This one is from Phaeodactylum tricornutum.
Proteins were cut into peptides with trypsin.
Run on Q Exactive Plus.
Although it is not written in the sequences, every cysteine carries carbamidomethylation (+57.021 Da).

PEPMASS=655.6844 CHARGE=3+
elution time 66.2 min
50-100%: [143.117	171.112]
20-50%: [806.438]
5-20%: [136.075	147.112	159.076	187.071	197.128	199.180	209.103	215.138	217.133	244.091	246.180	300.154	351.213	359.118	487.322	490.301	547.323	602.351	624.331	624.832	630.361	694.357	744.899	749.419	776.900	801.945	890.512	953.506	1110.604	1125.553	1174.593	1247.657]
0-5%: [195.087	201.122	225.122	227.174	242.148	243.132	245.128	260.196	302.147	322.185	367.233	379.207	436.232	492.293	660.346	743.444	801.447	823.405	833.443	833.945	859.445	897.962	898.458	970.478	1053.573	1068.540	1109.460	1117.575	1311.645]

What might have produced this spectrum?
GLEIGLAHGYFLM(+15.99)GPFVK
Confidence: 0.99
Runners-up: none

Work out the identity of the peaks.
136.075 imm Y | 143.117 a2+ | 147.112 y1+ | 171.112 b2+ | 195.087 HG internal | 197.128 y3++ | 209.103 AH internal | 215.138 LE-CO internal | 217.133 PF-CO internal | 225.122 LE-H2O internal | 242.148 GLA internal | 243.132 LE internal | 245.128 PF internal | 246.180 y2+ | 300.154 b3+ | 302.147 GPF internal | 322.185 LAH internal | 379.207 GLAH internal | 490.301 y4+ | 547.323 y5+ | 630.361 y6-CH4SO+ | 694.357 y6+ | 743.444 y7-CH4SO+ | 744.899 y14-CH4SO++ | 776.900 y14++ | 801.447 y15-CH4SO++ | 801.945 y15-CH4SO++ isotope | 833.443 y15++ | 833.945 y15++ isotope | 890.512 y8-CH4SO+ | 897.962 y16++ | 898.458 y16++ isotope | 1053.573 y9-CH4SO+ | 1117.575 y9+ | 1174.593 y10+ | 1247.657 y11-CH4SO+ | 1311.645 y11+
Apparently also in the isolation window: DAGDFGFDGGLLK, 2+, precursor 656.32. Ions: 187.071 b2+ | 244.091 b3+ | 260.196 y2+ | 359.118 b4+ | 487.322 y5+ | 602.351 y6+ | 749.419 y7+ | 806.438 y8+ | 953.506 y9+ | 1125.553 y11+